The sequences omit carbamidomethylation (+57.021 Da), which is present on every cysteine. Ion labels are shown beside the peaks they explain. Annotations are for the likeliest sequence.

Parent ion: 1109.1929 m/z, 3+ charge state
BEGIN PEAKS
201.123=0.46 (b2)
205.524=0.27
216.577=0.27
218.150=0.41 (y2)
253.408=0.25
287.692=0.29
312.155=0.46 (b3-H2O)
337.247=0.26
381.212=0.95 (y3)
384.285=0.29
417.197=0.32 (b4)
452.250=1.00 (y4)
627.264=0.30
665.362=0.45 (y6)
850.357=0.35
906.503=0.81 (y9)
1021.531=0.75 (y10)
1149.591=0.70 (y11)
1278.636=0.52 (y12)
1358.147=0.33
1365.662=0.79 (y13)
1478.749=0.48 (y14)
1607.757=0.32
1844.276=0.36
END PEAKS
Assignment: ISESGPSSNTSNSKNDIELSEQDGALNVAYAK - highly likely, 90%
PTMs: none
Mass error: -0.7 ppm
Intensity explained: 71%
Bond coverage: 12 of 31
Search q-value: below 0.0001
Species: Chaetomium thermophilum
Precursor neutral mass: 3324.557 Da
Residues whose order the peaks leave open: I1-S2, E3-S4, G5-E18, G24-L26, N27-V28, A31-K32

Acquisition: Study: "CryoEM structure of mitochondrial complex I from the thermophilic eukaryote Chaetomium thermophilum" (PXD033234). Organism(s): Thermochaetoides thermophila. Digest: trypsin. How were the spectra acquired? On Orbitrap Fusion Lumos, using HCD.